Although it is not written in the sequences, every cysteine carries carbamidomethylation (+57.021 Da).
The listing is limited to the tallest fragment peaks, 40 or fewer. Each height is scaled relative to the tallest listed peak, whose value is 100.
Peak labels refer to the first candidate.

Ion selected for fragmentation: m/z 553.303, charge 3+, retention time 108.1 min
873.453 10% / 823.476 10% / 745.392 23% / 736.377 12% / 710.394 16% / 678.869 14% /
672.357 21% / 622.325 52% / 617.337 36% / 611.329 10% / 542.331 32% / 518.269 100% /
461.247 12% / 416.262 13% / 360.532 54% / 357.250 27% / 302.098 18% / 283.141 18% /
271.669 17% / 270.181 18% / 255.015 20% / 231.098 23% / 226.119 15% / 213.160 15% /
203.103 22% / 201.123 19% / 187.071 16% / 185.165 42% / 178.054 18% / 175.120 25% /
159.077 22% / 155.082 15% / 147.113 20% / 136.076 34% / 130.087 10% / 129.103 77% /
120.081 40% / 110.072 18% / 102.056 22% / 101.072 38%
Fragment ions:
- y1+ +R, 175.120
- y5+, 461.247
- y6+ +G, 518.269
- y7+ +V, 617.337
- y8+ +Q, 745.392
- y9+ +Q, 873.453
- b2+ +VI, 213.160
- b3+ +G, 270.181
- b7+, 672.357
- a2+, 185.165
- immonium Q, 101.072
Assignment: VIGLSSDLQQVGGASAR
Chance of being right: 0.99
Calculated mass: 1656.8795 Da
Share of listed intensity explained: 33%
Bonds covered: 9 of 16

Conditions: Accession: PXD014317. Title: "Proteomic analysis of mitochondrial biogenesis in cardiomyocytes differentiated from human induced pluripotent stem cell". The study's record names Homo sapiens and Mus musculus. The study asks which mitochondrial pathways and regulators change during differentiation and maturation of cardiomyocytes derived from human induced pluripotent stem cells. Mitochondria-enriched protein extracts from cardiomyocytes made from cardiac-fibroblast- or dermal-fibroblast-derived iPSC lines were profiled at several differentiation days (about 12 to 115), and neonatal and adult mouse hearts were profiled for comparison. The sample: material: iPSC-derived cardiomyocytes; time: day 39 of differentiation; extract: mitochondria-enriched protein extract. The protein sample was treated with trypsin for digestion. Acquisition instrument: Q Exactive.